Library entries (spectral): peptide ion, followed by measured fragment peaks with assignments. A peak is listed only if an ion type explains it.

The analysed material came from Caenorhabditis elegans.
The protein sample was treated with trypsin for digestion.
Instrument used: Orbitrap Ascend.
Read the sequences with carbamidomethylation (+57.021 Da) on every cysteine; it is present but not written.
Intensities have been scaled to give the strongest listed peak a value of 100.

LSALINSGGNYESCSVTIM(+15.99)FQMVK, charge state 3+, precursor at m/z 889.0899
120.081 ... 14 [imm. F]
130.086 ... 15 [y1-NH3]
136.076 ... 16 [imm. Y]
147.113 ... 20 [y1]
183.113 ... 10 [b2-H2O]
246.181 ... 13 [y2]
254.150 ... 32 [b3-H2O]
272.159 ... 14 [b3]
357.249 ... 16 [a4]
367.234 ... 8 [b4-H2O]
377.221 ... 24 [y3]
385.245 ... 39 [b4]
423.170 ... 13 [M(+15.99)FQ internal]
470.334 ... 9 [a5]
498.329 ... 25 [b5]
505.280 ... 11 [y4]
652.348 ... 23 [y5]
735.383 ... 16 [y6-CH4SO]
799.384 ... 50 [y6]
848.472 ... 10 [y7-CH4SO]
912.468 ... 34 [y7]
1013.517 ... 100 [y8]
1090.560 ... 13 [b11]
1112.585 ... 18 [y9]
1135.619 ... 8 [y10-CH4SO]
1199.618 ... 27 [y10]
1219.599 ... 11 [b12]
1359.642 ... 11 [y11]
1446.678 ... 19 [y12]
1535.680 ... 9 [b15-H2O]
Confidence: 99%

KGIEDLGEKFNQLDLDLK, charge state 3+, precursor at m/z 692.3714
120.081 ... 15 [imm. F]
129.102 ... 71 [y1-H2O]
130.086 ... 20 [y1-NH3]
147.113 ... 33 [y1]
186.124 ... 5 [b2]
201.123 ... 6 [DL-CO internal]
229.118 ... 4 [DL internal]
242.186 ... 7 [y2-H2O]
260.197 ... 79 [y2]
299.207 ... 7 [b3]
375.223 ... 8 [y3]
428.250 ... 6 [b4]
488.307 ... 18 [y4]
525.268 ... 4 [b5-H2O]
543.278 ... 18 [b5]
550.293 ... 6 [b10-H2O^2]
559.297 ... 10 [b10^2]
603.335 ... 14 [y5]
616.318 ... 6 [b11^2]
617.348 ... 6 [y10^2]
656.362 ... 16 [b6]
671.842 ... 5 [b12-NH3^2]
680.349 ... 4 [b12^2]
680.852 ... 4 [b12^2 13C]
686.368 ... 9 [parent-H2O^3]
686.698 ... 37 [parent-NH3^3]
710.377 ... 6 [y12^2]
713.383 ... 6 [b7]
716.420 ... 20 [y6]
736.892 ... 7 [b13^2]
766.920 ... 21 [y13^2]
785.894 ... 7 [b14-NH3^2]
794.404 ... 26 [b14^2]
824.431 ... 8 [y14^2]
827.450 ... 5 [y7-NH3]
842.426 ... 30 [b8]
850.947 ... 5 [b15^2]
888.956 ... 11 [y15^2]
899.457 ... 5 [b16-H2O^2]
899.949 ... 12 [b16-NH3^2]
908.459 ... 100 [b16^2]
945.492 ... 6 [y16^2]
958.522 ... 22 [y8]
965.001 ... 7 [b17^2]
970.520 ... 14 [b9]
974.007 ... 36 [y17^2]
1105.589 ... 19 [y9]
1117.595 ... 5 [b10]
1231.625 ... 4 [b11]
Confidence: 99%

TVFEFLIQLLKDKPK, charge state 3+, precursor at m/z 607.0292
120.081 ... 8 [imm. F]
129.102 ... 4 [y1-H2O]
173.128 ... 70 [a2]
201.123 ... 18 [b2]
226.155 ... 2 [y2-H2O]
233.165 ... 1 [FL-CO internal]
244.166 ... 7 [y2]
249.123 ... 6 [FE-CO internal]
261.159 ... 1 [FL internal]
277.118 ... 8 [FE internal]
348.191 ... 2 [b3]
372.261 ... 3 [y3]
390.203 ... 1 [EFL internal]
424.187 ... 5 [FEF internal]
485.309 ... 1 [y8^2]
487.287 ... 2 [y4]
537.271 ... 3 [FEFL internal]
540.325 ... 4 [y13^3]
541.851 ... 4 [y9^2]
598.393 ... 5 [y10^2]
615.383 ... 3 [y5]
662.924 ... 1 [y11-H2O^2]
671.927 ... 20 [y11^2]
727.444 ... 2 [y12-H2O^2]
728.467 ... 4 [y6]
736.448 ... 14 [y12^2]
800.975 ... 4 [y13-H2O^2]
809.982 ... 100 [y13^2]
841.550 ... 4 [y7]
859.514 ... 2 [y14^2]
952.586 ... 2 [y8-NH3]
969.609 ... 7 [y8]
1082.694 ... 5 [y9]
1195.773 ... 1 [y10]
1342.850 ... 1 [y11]
Confidence: 99%

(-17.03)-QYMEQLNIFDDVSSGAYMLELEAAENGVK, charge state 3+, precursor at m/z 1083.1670
120.081 ... 7 [imm. F]
130.086 ... 8 [y1-NH3]
136.076 ... 26 [imm. Y]
147.113 ... 16 [y1]
200.139 ... 6 [LN-CO internal]
215.139 ... 6 [LE-CO internal]
228.134 ... 8 [LN internal]
240.098 ... 18 [EQ-H2O internal]
243.134 ... 8 [LE internal]
258.108 ... 20 [EQ internal]
261.090 ... 36 [ME internal]
303.202 ... 14 [y3]
356.193 ... 9 [QLN internal]
371.138 ... 7 [MEQ-H2O internal]
378.127 ... 10 [FDD internal]
389.148 ... 28 [MEQ internal]
406.143 ... 51 [b3]
417.245 ... 30 [y4]
528.277 ... 6 [y5-H2O]
535.186 ... 46 [b4]
546.288 ... 32 [y5]
552.210 ... 9 [YMEQ internal]
617.325 ... 53 [y6]
645.229 ... 7 [b5-H2O]
663.244 ... 50 [b5]
688.362 ... 69 [y7]
758.318 ... 7 [b6-H2O]
776.328 ... 69 [b6]
799.395 ... 9 [y8-H2O]
800.383 ... 6 [y8-NH3]
817.405 ... 74 [y8]
890.372 ... 18 [b7]
930.490 ... 60 [y9]
986.433 ... 7 [b8-NH3]
1003.455 ... 100 [b8]
1041.517 ... 6 [y10-H2O]
1059.531 ... 73 [y10]
1123.019 ... 6 [y21^2]
1123.521 ... 13 [y21^2 13C]
1172.615 ... 54 [y11]
1303.657 ... 44 [y12]
1466.721 ... 28 [y13]
1467.725 ... 35 [y13 13C]
1537.766 ... 8 [y14]
1538.765 ... 9 [y14 13C]
1594.775 ... 15 [y15]
1681.800 ... 12 [y16]
1682.807 ... 15 [y16 13C]
1768.842 ... 23 [y17]
1769.848 ... 28 [y17 13C]
Confidence: 99%